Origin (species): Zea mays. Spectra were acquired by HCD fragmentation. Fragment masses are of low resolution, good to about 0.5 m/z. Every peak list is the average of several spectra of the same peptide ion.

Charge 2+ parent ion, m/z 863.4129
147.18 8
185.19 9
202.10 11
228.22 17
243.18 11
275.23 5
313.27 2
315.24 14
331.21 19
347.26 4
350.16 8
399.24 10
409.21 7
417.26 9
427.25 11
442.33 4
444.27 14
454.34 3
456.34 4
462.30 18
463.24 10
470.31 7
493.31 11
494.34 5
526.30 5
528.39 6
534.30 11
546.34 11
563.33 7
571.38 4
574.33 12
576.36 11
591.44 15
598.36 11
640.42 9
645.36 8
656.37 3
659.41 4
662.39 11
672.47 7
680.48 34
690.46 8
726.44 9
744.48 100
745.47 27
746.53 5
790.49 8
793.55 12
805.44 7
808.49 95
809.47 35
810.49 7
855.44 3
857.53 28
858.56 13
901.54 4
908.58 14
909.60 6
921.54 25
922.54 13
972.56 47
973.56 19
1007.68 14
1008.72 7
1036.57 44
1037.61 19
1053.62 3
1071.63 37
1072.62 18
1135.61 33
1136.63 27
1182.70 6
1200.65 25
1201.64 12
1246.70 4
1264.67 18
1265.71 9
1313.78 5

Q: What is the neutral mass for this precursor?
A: Neutral mass = 2 × (m/z − 1.00728) = 1724.811 Da.

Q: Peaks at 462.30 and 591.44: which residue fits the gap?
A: They sit 129.14 apart, and that matches glutamate (E) (residue mass 129.04).

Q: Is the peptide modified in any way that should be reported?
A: Yes, it is modified: oxidation on M11 and oxidation on M12.

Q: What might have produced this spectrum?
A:
1. FSNLEVDLPAM(ox)M(ox)AQK (firm)

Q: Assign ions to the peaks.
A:
147.18: y1
275.23: y2
493.31: y4
640.42: y5
808.49: y7
921.54: y8
1036.57: y9
1135.61: y10
1264.67: y11
462.30: b4
591.44: b5
690.46: b6
805.44: b7
1246.70: y11-H2O
680.48: y12-H2O++
331.21: b3-H2O
444.27: b4-H2O
574.33: b5-NH3
672.47: b6-H2O
901.54: b8-NH3
563.33: a5
662.39: a6
494.34: y4 M+1
809.47: y7 M+1
922.54: y8 M+1
1037.61: y9 M+1
1136.63: y10 M+1
1265.71: y11 M+1

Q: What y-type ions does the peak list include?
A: y1, y2, y4, y5, y7, y8, y9, y10 and y11.

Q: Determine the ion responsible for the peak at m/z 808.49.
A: The ion observed at m/z 808.49 is y7. It represents the last 7 residues (PAMMAQK), charge 1+.

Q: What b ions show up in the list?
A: b4, b5, b6 and b7.